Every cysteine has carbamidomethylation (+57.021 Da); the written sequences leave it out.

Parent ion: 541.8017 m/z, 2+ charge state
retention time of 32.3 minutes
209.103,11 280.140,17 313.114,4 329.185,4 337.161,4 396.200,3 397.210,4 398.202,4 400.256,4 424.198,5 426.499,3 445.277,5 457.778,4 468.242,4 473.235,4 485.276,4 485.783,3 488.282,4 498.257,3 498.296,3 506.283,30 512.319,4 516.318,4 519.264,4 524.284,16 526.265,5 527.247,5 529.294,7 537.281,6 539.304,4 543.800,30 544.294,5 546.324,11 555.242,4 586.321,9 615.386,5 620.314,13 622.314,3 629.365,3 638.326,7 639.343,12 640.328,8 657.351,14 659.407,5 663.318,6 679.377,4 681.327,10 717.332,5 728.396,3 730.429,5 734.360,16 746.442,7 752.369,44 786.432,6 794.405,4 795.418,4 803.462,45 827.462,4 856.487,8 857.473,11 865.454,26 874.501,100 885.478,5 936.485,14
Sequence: AHAGSLTNLAK
Confidence: 99%
Modifications: none; Theoretical neutral mass: 1081.5880 Da; Precursor error: +0.8 ppm; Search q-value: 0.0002; Specificity: one end was not made by the enzyme; Order not fixed by the main ion series: none
Peak annotations: b2 209.103; b3 280.140; int. LTN 329.185; b4 337.161; a5 396.200; b5 424.198; y4 445.277; y10++ 506.283; b6-H2O 519.264; y5-NH3 529.294; b6 537.281; y5 546.324; b7-H2O 620.314; b7 638.326; y6 659.407; b8-H2O 734.360; y7 746.442; b8 752.369; y8-NH3 786.432; y8 803.462; y9-H2O 856.487; y9-NH3 857.473; b9 865.454; y9 874.501; b10 936.485

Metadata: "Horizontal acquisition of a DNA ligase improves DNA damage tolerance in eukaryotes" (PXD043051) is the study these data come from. The specimen is from Adineta vaga. Digestion enzyme: trypsin. The data come from timsTOF Pro.